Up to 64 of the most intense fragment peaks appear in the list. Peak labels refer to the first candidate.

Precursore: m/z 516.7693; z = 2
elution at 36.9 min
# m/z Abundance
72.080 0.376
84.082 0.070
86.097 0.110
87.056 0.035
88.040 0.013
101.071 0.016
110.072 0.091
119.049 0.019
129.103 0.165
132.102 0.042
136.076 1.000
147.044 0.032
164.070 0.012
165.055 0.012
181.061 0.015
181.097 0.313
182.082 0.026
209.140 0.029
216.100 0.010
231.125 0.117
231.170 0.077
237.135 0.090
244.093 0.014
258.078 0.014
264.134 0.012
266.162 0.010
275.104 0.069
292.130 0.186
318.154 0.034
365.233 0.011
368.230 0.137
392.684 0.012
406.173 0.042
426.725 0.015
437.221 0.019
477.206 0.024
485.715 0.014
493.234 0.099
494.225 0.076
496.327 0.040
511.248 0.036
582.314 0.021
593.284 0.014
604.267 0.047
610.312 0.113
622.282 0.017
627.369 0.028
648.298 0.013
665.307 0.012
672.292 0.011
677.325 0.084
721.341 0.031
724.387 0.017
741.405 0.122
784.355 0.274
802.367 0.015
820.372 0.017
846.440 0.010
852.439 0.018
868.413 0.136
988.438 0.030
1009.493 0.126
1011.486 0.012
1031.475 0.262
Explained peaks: y1 at 132.102, y2 at 231.170, y3 at 368.230, y4 at 496.327, y5 at 627.369, y6 at 741.405, b2 at 292.130, b3 at 406.173, b5 at 665.307, b6 at 802.367, y6-NH3 at 724.387, y7-NH3 at 852.439, y7-NH3^2 at 426.725, b2-NH3 at 275.104, b6-H2O at 784.355, b6-H2O^2 at 392.684, a2 at 264.134, internal-HV-CO at 209.140, internal-HV at 237.135, internal-KH at 266.162, internal-KHV at 365.233, internal-NMKH at 511.248, V immonium at 72.080, K-NH3 immonium at 84.082, L/I immonium at 86.097, N immonium at 87.056, Q immonium at 101.071, H immonium at 110.072, Y immonium at 136.076
Interpretation: YQNMKHVI
How sure: 0.99
PTMs: none
Theoretical neutral mass: 1031.5222 Da
Precursor error: +1.8 ppm
From protein: snRNA-activating protein complex subunit 1 (SNAPC1, Q16533)
Residues: 187-194
Taxon: Homo sapiens
Measured neutral mass: 1031.524 Da

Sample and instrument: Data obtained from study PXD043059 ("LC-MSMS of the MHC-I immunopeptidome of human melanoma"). The sample analysed here came from Homo sapiens. Prep note: protease digestion skipped. What were the spectra measured on? orbitrap.